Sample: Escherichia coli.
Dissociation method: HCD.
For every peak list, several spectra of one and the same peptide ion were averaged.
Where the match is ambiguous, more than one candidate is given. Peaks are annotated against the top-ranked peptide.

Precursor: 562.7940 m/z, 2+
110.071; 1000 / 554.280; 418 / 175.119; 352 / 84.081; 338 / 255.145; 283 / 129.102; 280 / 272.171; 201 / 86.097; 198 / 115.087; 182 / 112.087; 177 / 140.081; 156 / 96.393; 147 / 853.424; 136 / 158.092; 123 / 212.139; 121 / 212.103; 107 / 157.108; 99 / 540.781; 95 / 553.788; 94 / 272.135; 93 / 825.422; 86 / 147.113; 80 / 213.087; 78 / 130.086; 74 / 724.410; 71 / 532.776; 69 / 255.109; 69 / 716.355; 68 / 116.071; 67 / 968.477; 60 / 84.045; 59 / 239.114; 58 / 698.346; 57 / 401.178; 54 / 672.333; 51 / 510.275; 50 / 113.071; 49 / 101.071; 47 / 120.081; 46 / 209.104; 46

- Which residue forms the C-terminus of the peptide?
  Residue: arginine (R).

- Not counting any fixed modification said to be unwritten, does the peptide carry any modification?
  The answer is no.

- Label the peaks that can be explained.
  84.045: E-H2O immonium; 86.097: L/I immonium; 110.071: H immonium; 112.087: R-NH3 immonium; 157.108: y_1-H2O; 158.092: y_1-NH3; 175.119: y_1; 239.114: internal-TH; 255.109: b_2-NH3; 255.145: y_2-NH3; 272.135: b_2; 272.171: y_2; 401.178: b_3; 510.275: y_4; 553.788: parent-H2O++; 554.280: parent-NH3++; 698.346: b_6-H2O; 716.355: b_6; 724.410: y_6; 968.477: y_8

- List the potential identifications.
  RDETLTHPR
Certainty: 0.99